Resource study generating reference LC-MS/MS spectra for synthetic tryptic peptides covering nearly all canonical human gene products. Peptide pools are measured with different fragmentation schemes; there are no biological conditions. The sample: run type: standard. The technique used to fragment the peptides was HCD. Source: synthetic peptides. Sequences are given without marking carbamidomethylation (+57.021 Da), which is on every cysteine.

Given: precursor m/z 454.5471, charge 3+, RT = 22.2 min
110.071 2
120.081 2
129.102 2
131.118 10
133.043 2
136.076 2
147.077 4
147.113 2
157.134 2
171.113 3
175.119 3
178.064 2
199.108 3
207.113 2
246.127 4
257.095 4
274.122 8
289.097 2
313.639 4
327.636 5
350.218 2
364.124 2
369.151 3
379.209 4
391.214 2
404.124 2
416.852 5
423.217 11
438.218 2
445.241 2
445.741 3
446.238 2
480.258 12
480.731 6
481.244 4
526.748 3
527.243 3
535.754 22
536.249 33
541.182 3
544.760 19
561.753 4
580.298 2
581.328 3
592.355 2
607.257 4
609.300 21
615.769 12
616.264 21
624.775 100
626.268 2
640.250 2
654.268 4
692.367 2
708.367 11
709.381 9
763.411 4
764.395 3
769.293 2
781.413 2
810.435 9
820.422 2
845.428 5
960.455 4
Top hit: LCQDHVETGFR
Confidence: 99%
Could also be: n/a
PTMs: only the fixed ones
Molecular formula: C57H88N18O19S
Theoretical neutral mass: 1360.6194 Da
Precursor mass error: +0.1 ppm
Intensity explained: 73%
Backbone bonds with an ion: 9 of 10
Peak annotations: 175.119 = y1+; 379.209 = y3+; 480.258 = y4+; 609.300 = y5+; 708.367 = y6+; 845.428 = y7+; 423.217 = y7++; 960.455 = y8+; 480.731 = y8++; 544.760 = y9++; 624.775 = y10++; 416.852 = y10+++; 274.122 = b2+; 654.268 = b5+; 327.636 = b5++; 535.754 = y9-H2O++; 536.249 = y9-NH3++; 615.769 = y10-H2O++; 616.264 = y10-NH3++; 246.127 = a2+; 626.268 = a5+; 289.097 = internal-CQ; 404.124 = internal-CQD; 541.182 = internal-CQDH; 110.071 = imm. H; 120.081 = imm. F; 133.043 = imm. C(cam)